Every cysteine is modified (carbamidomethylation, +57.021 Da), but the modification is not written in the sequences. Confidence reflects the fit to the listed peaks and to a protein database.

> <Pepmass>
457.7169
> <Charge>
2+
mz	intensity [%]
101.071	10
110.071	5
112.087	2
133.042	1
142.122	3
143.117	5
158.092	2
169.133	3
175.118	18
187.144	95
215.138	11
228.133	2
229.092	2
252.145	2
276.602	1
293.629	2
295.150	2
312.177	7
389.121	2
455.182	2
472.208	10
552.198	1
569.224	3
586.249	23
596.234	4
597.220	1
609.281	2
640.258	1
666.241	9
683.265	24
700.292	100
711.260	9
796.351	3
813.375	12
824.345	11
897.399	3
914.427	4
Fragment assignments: y1 175.118 | y2 312.177 | y3 472.208 | y4 586.249 | y4²⁺ 293.629 | y5 700.292 | y6 813.375 | b2 215.138 | y1-NH3 158.092 | y2-NH3 295.150 | y3-NH3 455.182 | y4-NH3 569.224 | y5-NH3 683.265 | y6-NH3 796.351 | a2 187.144 | prec 914.427 | int(LN) 228.133 | int(NN) 229.092 | int(NNC) 389.121 | imm. H 110.071 | imm. R-NH3 112.087 | imm. C(cam) 133.042
Suggested sequence: TLNNCHR
Estimated confidence: 99%
Alternatives: none in contention
Molecular formula: C35H59N15O12S
Calculated mass: 913.4188 Da
Precursor mass error: +0.5 ppm
Bond coverage: 6 of 6
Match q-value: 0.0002
Protein: Eosinophil cationic protein (RNASE3, P12724)
Organism: Homo sapiens
Stretches of unproven order: none

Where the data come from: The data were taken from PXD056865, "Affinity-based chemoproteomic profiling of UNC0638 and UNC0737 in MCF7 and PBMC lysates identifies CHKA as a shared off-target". Derived from Homo sapiens. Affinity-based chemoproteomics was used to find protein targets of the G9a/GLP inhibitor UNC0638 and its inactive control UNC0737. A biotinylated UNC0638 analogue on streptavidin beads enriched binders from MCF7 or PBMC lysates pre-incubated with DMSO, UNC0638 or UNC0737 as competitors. Recorded for this sample: strain: peripheral blood mononuclear cells; material: whole cell lysate; extract: affinity pull-down on immobilised UNC0965 (biotinylated UNC0638). Proteins were cut into peptides with trypsin. The peptides were measured on Q Exactive. Multiply charged fragments may be listed at their singly charged m/z, since the data were charge-deconvoluted.